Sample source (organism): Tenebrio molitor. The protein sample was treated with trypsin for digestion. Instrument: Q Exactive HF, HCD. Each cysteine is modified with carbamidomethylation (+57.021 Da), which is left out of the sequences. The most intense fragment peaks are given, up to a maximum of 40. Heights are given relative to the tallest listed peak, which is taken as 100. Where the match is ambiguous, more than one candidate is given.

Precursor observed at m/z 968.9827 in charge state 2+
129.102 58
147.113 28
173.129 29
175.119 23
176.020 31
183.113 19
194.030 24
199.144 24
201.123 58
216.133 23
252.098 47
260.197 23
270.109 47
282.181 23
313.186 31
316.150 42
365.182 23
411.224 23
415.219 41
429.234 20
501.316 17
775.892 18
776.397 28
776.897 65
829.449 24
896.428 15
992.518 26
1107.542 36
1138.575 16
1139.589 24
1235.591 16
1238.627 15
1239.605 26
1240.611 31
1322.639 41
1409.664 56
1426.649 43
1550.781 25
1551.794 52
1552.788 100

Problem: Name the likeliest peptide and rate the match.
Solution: VTVDLSSQDYNNNQVLK
Reliability: secure

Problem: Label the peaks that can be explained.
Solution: 201.123 (b2) | 129.102 (y1-H2O) | 1409.664 (y12) | 316.150 (internal TVD) | 415.219 (b4) | 1322.639 (y11) | 1107.542 (y9) | 173.129 (a2) | 147.113 (y1) | 992.518 (y8) | 829.449 (y7) | 282.181 (b3-H2O) | 260.197 (y2) | 429.234 (internal TVDL) | 183.113 (b2-H2O) | 1235.591 (y10)